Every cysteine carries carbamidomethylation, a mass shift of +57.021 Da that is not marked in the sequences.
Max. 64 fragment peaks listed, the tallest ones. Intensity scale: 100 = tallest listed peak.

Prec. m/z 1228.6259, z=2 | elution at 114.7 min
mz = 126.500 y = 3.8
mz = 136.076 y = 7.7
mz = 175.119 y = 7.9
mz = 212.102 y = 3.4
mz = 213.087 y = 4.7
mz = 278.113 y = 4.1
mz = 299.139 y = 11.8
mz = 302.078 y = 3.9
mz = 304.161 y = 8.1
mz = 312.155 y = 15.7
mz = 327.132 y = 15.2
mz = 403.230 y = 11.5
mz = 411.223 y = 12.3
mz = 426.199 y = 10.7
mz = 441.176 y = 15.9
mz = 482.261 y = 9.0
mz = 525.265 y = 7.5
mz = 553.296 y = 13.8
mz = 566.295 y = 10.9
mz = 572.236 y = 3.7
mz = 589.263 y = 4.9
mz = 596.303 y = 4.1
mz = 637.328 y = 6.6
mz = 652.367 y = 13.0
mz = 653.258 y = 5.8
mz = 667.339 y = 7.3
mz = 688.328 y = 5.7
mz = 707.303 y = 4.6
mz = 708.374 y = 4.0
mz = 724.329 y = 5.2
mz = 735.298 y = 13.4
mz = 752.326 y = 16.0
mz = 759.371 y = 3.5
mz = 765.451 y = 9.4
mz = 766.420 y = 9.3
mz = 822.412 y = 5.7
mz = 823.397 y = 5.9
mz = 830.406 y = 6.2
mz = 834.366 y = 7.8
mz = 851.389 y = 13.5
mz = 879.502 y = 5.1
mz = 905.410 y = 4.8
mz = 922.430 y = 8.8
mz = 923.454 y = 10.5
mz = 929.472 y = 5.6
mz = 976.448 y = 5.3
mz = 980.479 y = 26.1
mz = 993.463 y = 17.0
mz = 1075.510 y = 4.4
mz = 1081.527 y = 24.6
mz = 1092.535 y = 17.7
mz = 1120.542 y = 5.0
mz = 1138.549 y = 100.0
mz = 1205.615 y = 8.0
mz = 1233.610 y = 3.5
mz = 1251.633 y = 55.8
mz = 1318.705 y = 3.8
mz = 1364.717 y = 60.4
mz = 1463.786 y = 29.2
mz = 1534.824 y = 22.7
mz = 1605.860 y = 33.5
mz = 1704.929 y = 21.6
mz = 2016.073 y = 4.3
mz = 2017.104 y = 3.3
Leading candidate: YYNPDVVAAVILGTGTNAAYVER
Match confidence: 99%
Lower-ranked matches: n/a
Modifications: none
Formula: C111H170N28O35
Monoisotopic mass: 2455.2383 Da
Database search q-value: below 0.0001
Protein match: Hexokinase-1 (HXK1, Q42525)
Location: 240-262
Protein's organism: Arabidopsis thaliana
Stretches of unproven order: P4-D5
Marked peaks: 175.119 is y1, 304.161 is y2, 403.230 is y3, 566.295 is y4, 637.328 is y5, 708.374 is y6, 822.412 is y7, 923.454 is y8, 980.479 is y9, 1081.527 is y10, 1138.549 is y11, 1251.633 is y12, 1364.717 is y13, 1463.786 is y14, 1534.824 is y15, 1605.860 is y16, 1704.929 is y17, 2016.073 is y20, 327.132 is b2, 441.176 is b3, 653.258 is b5, 752.326 is b6, 851.389 is b7, 922.430 is b8, 993.463 is b9, 1092.535 is b10, 1205.615 is b11, 1318.705 is b12, 1120.542 is y11-H2O, 1233.610 is y12-H2O, 735.298 is b6-NH3, 834.366 is b7-NH3, 905.410 is b8-NH3, 976.448 is b9-NH3, 1075.510 is b10-NH3, 299.139 is a2, 724.329 is a6, 823.397 is a7, 212.102 is int(NP), 213.087 is int(PD), 278.113 is int(YN), 312.155 is int(PDV), 411.223 is int(PDVV), 426.199 is int(NPDV), 482.261 is int(PDVVA), 553.296 is int(PDVVAA), 136.076 is imm(Y)

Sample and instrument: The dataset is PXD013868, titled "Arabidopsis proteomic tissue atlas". The sample originates from Arabidopsis thaliana. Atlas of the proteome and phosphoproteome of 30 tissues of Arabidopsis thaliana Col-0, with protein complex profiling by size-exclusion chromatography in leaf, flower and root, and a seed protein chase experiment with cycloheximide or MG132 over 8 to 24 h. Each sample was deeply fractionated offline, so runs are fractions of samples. Experimental condition: strain: Columbia-0; genotype: wild type. Digestion: trypsin. For these measurements the instrument was Q Exactive HF and fragmentation was done by HCD.